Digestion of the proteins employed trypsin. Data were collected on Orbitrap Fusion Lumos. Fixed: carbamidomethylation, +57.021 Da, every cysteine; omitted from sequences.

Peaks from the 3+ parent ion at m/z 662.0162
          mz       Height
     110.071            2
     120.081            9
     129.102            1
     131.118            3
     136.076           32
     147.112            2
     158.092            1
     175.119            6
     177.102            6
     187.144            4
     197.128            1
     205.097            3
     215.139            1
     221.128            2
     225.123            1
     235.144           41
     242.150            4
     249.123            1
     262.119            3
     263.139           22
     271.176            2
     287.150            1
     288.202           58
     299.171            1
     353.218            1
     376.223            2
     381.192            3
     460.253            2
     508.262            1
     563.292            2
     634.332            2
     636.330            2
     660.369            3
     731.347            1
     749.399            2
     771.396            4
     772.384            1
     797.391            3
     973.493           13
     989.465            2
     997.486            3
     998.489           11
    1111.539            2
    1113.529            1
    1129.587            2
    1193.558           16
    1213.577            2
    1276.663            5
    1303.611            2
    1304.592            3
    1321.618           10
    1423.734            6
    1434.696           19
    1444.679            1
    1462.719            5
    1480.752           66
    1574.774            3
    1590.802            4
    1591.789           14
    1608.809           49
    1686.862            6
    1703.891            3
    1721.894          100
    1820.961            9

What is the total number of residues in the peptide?
Residues: 17.

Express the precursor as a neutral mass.
The neutral mass is 1983.027 Da, from (m/z − 1.00728) × 3.

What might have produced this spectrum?
YVLQGFFRPSETVGDLR
Assignment confidence: 99%
Competing matches: -

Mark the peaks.
y(1) 175.12 | y(2) 288.20 | y(4) 460.25 | y(6) 660.37 | y(9) 973.49 | y(10) 1129.59 | y(11) 1276.66 | y(12) 1423.73 | y(13) 1480.75 | y(14) 1608.81 | y(15) 1721.89 | y(16) 1820.96 | b(2) 263.14 | b(3) 376.22 | y(1)-NH3 158.09 | y(2)-NH3 271.18 | y(7)-H2O 771.40 | y(7)-NH3 772.38 | y(14)-H2O 1590.80 | y(14)-NH3 1591.79 | y(15)-H2O 1703.89 | a(2) 235.14 | int(GF-CO) 177.10 | int(GF) 205.10 | int(LQ) 242.15 | int(LQG) 299.17 | int(GFFR) 508.26 | imm. F 120.08 | imm. Y 136.08

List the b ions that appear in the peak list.
b2 and b3.

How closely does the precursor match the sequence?
Theory gives m/z 662.0144; the error is then +2.7 ppm.

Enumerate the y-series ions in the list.
y1, y2, y4, y6, y9, y10, y11, y12, y13, y14, y15 and y16.